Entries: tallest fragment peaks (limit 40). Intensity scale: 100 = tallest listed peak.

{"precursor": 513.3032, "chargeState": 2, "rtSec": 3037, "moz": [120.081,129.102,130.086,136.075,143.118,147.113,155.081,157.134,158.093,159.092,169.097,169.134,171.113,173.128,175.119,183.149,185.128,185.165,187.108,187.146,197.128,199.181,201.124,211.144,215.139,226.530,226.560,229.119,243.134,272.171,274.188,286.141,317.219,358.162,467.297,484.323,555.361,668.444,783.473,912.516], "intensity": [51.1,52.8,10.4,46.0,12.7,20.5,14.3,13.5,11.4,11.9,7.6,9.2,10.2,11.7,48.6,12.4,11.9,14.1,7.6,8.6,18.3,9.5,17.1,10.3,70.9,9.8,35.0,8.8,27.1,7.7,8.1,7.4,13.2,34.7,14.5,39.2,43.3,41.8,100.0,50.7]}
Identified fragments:
| m/z | ion |
|---|---|
| 175.119 | y1 +R |
| 274.188 | y2 +V |
| 484.323 | y4 +PI |
| 555.361 | y5 +A |
| 668.444 | y6 +I |
| 783.473 | y7 +D |
| 912.516 | y8 +E |
| 243.134 | b2 +IE |
| 358.162 | b3 +D |
| 158.093 | y1-NH3 |
| 467.297 | y4-NH3 |
| 215.139 | a2 |
| 157.134 | internal-IA-CO |
| 169.097 | internal-AP |
| 183.149 | internal-PI-CO |
| 185.128 | internal-IA |
| 201.124 | internal-DI-CO |
| 211.144 | internal-PI |
| 229.119 | internal-DI |
First choice: IEDIAPIVR
Reliability: 99%
Modifications: none | Formula: C46H80N12O14 | Calculated monoisotopic mass: 1024.5917 Da | Matched intensity: 60% | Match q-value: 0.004 | Precursor neutral mass: 1024.592 Da | Residues whose order the peaks leave open: P6-I7

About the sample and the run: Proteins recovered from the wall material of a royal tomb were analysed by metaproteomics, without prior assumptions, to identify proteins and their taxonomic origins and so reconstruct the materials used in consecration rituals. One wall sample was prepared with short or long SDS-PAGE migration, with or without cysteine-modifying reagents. Protease used: trypsin. Spectrometer: Orbitrap Exploris 480.